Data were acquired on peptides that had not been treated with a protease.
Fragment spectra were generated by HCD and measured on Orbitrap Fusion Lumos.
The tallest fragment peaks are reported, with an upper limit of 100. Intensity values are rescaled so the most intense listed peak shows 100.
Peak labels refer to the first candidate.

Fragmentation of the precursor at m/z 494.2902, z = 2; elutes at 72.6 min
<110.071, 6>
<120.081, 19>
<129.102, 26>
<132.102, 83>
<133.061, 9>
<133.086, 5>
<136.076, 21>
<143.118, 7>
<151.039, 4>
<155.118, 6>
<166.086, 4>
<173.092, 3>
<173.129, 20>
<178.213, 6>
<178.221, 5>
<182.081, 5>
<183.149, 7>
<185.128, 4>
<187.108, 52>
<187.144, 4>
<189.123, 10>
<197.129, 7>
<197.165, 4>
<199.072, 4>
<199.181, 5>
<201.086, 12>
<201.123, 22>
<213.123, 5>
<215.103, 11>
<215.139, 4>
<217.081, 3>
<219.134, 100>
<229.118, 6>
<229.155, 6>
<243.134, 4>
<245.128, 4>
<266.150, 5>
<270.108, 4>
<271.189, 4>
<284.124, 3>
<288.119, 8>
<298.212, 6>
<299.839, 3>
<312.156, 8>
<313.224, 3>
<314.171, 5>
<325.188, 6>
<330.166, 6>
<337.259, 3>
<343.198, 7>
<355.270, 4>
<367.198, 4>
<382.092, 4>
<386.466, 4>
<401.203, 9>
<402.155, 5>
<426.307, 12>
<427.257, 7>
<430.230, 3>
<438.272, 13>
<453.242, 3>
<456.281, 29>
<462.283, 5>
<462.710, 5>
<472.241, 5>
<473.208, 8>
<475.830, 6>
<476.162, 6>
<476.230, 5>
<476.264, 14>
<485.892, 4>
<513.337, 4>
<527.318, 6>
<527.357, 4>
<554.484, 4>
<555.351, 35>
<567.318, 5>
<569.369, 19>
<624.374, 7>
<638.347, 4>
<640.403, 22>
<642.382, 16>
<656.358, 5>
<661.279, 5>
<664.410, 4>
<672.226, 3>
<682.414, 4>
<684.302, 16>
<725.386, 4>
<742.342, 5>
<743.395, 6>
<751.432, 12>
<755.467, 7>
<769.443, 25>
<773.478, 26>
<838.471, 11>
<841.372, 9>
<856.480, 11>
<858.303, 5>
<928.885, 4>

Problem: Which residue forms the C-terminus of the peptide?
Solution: Leucine or isoleucine, L/I.

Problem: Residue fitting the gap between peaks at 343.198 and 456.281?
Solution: The difference is 113.083, which corresponds to leucine or isoleucine (L/I), residue mass 113.084.

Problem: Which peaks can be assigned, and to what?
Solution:
* 132.102 = y1 +L
* 219.134 = y2 +S
* 773.478 = y7
* 215.103 = b2 +DV
* 343.198 = b3 +K
* 456.281 = b4 +L
* 569.369 = b5 +L
* 640.403 = b6 +A
* 769.443 = b7 +E
* 856.480 = b8 +S
* 201.123 = y2-H2O
* 330.166 = y3-H2O
* 401.203 = y4-H2O
* 755.467 = y7-H2O
* 325.188 = b3-H2O
* 438.272 = b4-H2O
* 751.432 = b7-H2O
* 838.471 = b8-H2O
* 187.108 = a2
* 173.092 = AE-CO internal
* 185.128 = LA internal
* 199.072 = ES-H2O internal
* 201.086 = AE internal
* 217.081 = ES internal
* 270.108 = AES-H2O internal
* 288.119 = AES internal
* 298.212 = LLA internal
* 314.171 = LAE internal
* 355.270 = KLL internal
* 426.307 = KLLA internal
* 427.257 = LLAE internal

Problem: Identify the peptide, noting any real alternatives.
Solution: DVKLLAESL
P(correct): 99%

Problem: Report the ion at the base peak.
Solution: m/z: 219.134 | Ion: y2 | Description: the last 2 residues (SL), charge 1+

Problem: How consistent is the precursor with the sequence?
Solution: The m/z should be 494.2897 in theory, so the error is +1.0 ppm.

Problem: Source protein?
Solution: Intermembrane lipid transfer protein VPS13D (VPS13D, Q5THJ4), residues 532 to 540.

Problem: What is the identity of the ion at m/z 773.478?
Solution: What appears at m/z 773.478 is y7, namely the last 7 residues (KLLAESL), charge 1+.